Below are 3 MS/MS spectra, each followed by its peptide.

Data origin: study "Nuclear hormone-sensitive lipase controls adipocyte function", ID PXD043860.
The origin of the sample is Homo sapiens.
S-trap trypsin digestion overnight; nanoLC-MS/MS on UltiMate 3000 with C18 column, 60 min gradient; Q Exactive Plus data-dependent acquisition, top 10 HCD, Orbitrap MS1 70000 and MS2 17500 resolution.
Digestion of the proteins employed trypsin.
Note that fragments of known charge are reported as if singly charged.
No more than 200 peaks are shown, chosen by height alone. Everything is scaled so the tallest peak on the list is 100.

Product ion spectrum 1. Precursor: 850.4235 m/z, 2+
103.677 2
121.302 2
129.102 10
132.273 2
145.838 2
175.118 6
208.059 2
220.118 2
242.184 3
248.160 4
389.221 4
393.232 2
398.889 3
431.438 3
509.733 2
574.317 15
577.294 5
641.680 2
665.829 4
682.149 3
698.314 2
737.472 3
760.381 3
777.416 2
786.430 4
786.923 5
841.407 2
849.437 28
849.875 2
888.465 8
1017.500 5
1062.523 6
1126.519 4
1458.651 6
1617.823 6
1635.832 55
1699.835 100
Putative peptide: LKM[Oxidation]M[Oxidation]FEKGEPTQTK
Conf.: highly likely, 90%
Other contenders: none close
Elemental formula: C73H122N18O24S2
Precursor error: +0.2 ppm
Bond coverage: 7 of 13
Taxon: Homo sapiens
Peak annotations: 129.102 -> y(1)-H2O, 242.184 -> b(2), 248.160 -> y(2), 389.221 -> b(3), 574.317 -> y(5), 760.381 -> y(7), 841.407 -> parent-H2O++, 888.465 -> y(8), 1017.500 -> y(9), 1062.523 -> b(9)-CH4SO, 1126.519 -> b(9), 1458.651 -> y(12), 1699.835 -> parent

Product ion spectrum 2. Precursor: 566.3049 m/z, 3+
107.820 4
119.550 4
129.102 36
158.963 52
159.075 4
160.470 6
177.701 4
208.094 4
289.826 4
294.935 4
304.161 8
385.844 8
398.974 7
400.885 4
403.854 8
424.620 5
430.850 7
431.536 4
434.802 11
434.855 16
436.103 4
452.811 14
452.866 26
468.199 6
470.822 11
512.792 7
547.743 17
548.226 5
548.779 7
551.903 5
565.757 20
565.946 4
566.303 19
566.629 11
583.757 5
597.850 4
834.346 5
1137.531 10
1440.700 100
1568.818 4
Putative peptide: KKPLGERPKDEDER
Conf.: highly likely, 90%
Other contenders: none close
Elemental formula: C71H121N23O25
Precursor error: +1.5 ppm
Bond coverage: 4 of 13
Taxon: Homo sapiens
Peak annotations: 129.102 -> b(2)++, 304.161 -> y(2), 548.226 -> y(4), 566.303 -> parent+++, 1440.700 -> y(12), 1568.818 -> y(13)

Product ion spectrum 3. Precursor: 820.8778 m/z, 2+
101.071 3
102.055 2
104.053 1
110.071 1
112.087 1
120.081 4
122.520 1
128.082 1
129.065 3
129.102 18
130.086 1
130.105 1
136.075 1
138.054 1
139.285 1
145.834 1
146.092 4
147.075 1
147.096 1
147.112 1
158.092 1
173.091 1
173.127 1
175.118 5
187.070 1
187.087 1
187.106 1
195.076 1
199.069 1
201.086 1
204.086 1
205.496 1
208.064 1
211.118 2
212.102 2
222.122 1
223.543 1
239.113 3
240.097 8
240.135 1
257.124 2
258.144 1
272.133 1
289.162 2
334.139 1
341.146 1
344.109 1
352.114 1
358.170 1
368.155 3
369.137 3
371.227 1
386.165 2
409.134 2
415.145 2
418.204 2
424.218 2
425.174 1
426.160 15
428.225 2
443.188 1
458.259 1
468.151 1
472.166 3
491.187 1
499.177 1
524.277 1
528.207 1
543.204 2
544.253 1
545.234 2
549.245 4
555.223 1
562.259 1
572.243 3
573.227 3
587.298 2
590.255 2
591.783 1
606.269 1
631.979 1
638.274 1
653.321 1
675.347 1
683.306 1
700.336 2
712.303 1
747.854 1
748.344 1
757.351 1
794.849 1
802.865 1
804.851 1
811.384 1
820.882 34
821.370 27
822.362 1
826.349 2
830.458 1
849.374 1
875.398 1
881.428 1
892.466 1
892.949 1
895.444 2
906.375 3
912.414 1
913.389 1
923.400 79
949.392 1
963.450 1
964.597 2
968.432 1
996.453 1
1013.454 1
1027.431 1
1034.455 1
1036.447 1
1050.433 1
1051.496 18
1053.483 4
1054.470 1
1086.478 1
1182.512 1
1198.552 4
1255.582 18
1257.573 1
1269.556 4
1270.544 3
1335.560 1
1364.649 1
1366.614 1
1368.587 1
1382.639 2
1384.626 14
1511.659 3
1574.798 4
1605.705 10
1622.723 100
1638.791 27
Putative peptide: QQEGFKPNYMENR
Conf.: almost certain, 99%
Other contenders: none close
Elemental formula: C70H105N21O23S
Precursor error: -0.1 ppm
Bond coverage: 11 of 12
Taxon: Homo sapiens
Peak annotations: 101.071 -> a(1), 102.055 -> imm. E, 104.053 -> imm. M, 112.087 -> imm. R-NH3, 120.081 -> imm. F, 136.075 -> imm. Y, 158.092 -> y(1)-NH3, 175.118 -> y(1), 187.070 -> EG internal, 212.102 -> PN internal, 239.113 -> b(2)-H2O, 240.097 -> b(2)-NH3, 257.124 -> b(2), 272.133 -> y(2)-NH3, 289.162 -> y(2), 334.139 -> EGF internal, 358.170 -> a(3), 368.155 -> b(3)-H2O, 369.137 -> b(3)-NH3, 386.165 -> b(3), 418.204 -> y(3), 425.174 -> b(4)-H2O, 426.160 -> b(4)-NH3, 443.188 -> b(4), 549.245 -> y(4), 562.259 -> a(5), 572.243 -> b(5)-H2O, 573.227 -> b(5)-NH3, 590.255 -> b(5), 700.336 -> b(6)-H2O, 712.303 -> y(5), 826.349 -> y(6), 906.375 -> y(7)-NH3, 912.414 -> b(8)-NH3, 923.400 -> y(7), 1051.496 -> y(8), 1198.552 -> y(9), 1255.582 -> y(10), 1335.560 -> b(11)-NH3, 1366.614 -> y(11)-H2O, 1384.626 -> y(11)